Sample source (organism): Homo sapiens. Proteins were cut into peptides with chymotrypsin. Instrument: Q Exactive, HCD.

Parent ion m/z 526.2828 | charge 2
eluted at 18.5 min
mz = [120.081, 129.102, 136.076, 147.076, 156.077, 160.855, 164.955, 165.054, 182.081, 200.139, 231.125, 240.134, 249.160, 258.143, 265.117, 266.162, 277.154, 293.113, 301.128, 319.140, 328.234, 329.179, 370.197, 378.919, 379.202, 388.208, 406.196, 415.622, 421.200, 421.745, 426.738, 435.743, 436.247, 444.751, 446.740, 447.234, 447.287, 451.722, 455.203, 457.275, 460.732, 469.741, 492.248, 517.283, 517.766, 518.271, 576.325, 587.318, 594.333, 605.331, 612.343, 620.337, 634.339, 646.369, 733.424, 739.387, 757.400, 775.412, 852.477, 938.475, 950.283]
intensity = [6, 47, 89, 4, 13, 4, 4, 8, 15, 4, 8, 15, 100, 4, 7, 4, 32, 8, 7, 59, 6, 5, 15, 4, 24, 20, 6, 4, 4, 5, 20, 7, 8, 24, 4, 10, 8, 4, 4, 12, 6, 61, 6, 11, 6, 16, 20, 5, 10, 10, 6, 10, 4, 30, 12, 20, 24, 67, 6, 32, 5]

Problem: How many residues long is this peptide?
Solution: The peptide has 8 residues.

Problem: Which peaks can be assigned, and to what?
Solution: 249.160 [a2], 136.076 [imm(Y)], 775.412 [y6], 469.741 [y7 2+], 319.140 [y2], 277.154 [b2], 938.475 [y7], 646.369 [y5], 379.202 [y6-H2O 2+], 757.400 [y6-H2O], 426.738 [b7-H2O 2+], 388.208 [y6 2+], 518.271 [y4], 182.081 [y1], 240.134 [internal EK-H2O], 733.424 [b6], 457.275 [internal EKAK], 517.283 [prec-H2O 2+], 447.234 [y3], 605.331 [b5], 293.113 [internal YE], 301.128 [y2-H2O], 435.743 [b7 2+], 265.117 [internal YE-CO], 406.196 [b3], 328.234 [internal KAK], 852.477 [b7-H2O], 460.732 [y7-H2O 2+], 517.766 [prec-NH3 2+], 492.248 [internal YEKA], 587.318 [b5-H2O], 200.139 [internal KA], 266.162 [internal KH], 258.143 [internal EK]

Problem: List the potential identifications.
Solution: IYEKAKHY [near certain, 99%]

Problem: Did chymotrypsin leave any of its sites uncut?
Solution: Number missed: 1, directly after Y2.

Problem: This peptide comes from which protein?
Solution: Large ribosomal subunit protein uL30 (RPL7, P18124), residues 50 to 57.